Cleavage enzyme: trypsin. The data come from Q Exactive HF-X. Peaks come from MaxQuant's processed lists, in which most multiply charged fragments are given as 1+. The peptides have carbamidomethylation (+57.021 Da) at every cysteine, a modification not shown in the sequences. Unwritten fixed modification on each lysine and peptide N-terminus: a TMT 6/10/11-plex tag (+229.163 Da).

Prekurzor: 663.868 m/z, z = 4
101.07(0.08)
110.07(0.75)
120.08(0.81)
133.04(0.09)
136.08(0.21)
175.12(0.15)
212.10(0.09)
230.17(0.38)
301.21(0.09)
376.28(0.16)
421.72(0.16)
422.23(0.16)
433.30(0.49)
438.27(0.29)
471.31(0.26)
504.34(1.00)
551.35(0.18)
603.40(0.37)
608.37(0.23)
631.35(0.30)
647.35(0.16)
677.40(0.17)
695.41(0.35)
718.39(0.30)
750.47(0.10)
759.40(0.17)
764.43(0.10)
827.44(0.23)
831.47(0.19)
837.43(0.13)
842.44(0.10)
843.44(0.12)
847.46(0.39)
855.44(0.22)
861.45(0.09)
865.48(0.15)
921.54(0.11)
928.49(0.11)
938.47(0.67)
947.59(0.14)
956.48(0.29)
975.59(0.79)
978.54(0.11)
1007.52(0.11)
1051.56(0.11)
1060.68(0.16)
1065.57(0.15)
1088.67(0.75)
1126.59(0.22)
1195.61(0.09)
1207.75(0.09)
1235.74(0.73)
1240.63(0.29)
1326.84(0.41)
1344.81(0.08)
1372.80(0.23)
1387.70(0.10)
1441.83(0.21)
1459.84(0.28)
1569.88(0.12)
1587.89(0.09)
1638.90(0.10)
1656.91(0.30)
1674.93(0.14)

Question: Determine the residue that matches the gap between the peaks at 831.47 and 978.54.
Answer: It works out to 147.07, which fits phenylalanine (F) (residue mass 147.07).

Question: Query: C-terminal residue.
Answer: R, arginine.

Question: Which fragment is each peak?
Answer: 175.12 is y1 +R; 647.35 is y6; 718.39 is y7 +A; 831.47 is y8 +L; 978.54 is y9 +F; 1065.57 is y10 +S; 975.59 is b5; 1088.67 is b6 +I; 1235.74 is b7 +F; 1372.80 is b8 +H; 1459.84 is b9 +S; 1587.89 is b10 +Q; 1674.93 is b11 +S; 938.47 is y17-18^2; 1441.83 is b9-18; 1569.88 is b10-18; 1656.91 is b11-18; 947.59 is a5; 1060.68 is a6; 1207.75 is a7; 1344.81 is a8; 101.07 is Q immonium; 110.07 is H immonium; 120.08 is F immonium; 230.17 is tag ion

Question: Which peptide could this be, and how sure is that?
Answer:
#1 KATSEIFHSQSFLATGSNLR | 98%

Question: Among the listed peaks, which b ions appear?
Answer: b5, b6, b7, b8, b9, b10 and b11.

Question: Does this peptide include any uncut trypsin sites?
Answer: 1, after K1.